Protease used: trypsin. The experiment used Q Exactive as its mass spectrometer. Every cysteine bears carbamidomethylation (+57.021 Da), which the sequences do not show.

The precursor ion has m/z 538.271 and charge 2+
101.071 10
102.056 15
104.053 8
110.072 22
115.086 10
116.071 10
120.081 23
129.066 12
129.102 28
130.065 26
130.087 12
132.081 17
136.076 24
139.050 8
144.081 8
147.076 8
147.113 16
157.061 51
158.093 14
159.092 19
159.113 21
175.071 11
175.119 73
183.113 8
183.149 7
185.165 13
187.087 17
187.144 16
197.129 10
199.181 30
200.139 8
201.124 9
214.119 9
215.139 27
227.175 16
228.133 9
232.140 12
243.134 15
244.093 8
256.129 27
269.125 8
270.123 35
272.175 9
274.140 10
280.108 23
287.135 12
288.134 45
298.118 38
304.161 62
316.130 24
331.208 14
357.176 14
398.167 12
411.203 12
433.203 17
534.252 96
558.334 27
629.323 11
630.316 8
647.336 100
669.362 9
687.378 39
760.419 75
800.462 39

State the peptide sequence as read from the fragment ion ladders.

Given a precursor m/z of 538.271 and a charge of 2+, the neutral mass equals 1074.527 Da.

y series, C-terminal end first, starting from the mass of water plus a proton (19.018):
y1 175.119: +156.101 = R
y2 304.161: +129.042 = E
y3 433.203: +129.042 = E
y4 534.252: +101.049 = T
y5 647.336: +113.084 = L/I
y6 760.419: +113.083 = L/I
What remains between the final y ion and the whole peptide (MH+)? 315.12 = possibly E + W (order not shown)

So far the sequence reads (315.12 Da)LLTEER, with masses in place of the unread parts. Mass does not tell L from I, so L stands for either.

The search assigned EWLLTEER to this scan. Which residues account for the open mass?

315.12: EW, 315.122 by calculation
The whole peptide comes to 1074.535 Da, against 1074.527 measured.

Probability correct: 0.90
Peak identities:
175.119  y1
304.161  y2
433.203  y3
534.252  y4
647.336  y5
760.419  y6
316.130  b2
158.093  y1-NH3
287.135  y2-NH3
629.323  y5-H2O
630.316  y5-NH3
298.118  b2-H2O
411.203  b3-H2O
102.056  a1
288.134  a2
187.144  int(LT-CO)
197.129  int(LT-H2O)
199.181  int(LL-CO)
215.139  int(LT)
227.175  int(LL)
159.092  imm(W)